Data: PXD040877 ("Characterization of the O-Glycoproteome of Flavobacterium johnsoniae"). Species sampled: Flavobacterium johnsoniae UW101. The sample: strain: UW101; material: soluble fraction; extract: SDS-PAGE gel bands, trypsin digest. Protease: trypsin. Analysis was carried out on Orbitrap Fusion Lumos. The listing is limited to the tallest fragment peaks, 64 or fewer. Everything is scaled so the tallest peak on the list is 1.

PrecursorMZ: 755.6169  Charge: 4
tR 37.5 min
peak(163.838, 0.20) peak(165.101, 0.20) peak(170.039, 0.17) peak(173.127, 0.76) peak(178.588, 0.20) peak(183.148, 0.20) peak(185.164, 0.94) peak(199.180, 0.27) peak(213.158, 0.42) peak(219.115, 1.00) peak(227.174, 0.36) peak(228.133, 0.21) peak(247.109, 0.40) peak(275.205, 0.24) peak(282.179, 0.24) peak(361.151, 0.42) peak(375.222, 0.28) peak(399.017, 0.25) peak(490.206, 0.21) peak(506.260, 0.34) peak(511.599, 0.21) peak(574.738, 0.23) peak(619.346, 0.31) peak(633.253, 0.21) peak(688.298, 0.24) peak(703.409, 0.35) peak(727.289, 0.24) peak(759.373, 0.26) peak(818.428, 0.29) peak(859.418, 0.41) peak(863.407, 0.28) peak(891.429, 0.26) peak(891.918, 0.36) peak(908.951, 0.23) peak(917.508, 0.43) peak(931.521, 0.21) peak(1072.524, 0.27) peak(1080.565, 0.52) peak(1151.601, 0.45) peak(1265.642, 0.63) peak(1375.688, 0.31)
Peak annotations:
* 275.205 = y2 +KK
* 703.409 = y6
* 818.428 = y7 +D
* 931.521 = y8 +I
* 891.429 = y15 2+
* 213.158 = b2 +VI
* 863.407 = b8
* 859.418 = y15-CH4SO 2+
* 282.179 = b3-H2O
* 185.164 = a2
Interpretation: VISIDGDYLYVAENEM[Oxidation]M[Oxidation]LIDKDGQKK (confidence 90%)
Error: -6.0 ppm | Intensity explained: 26% | Bond coverage: 7 of 25 | Protein match: Pyrrolo-quinoline quinone repeat domain-containing protein (Fjoh_0237, A5FNF3) | Species: Flavobacterium johnsoniae | Measured neutral mass: 3018.438 Da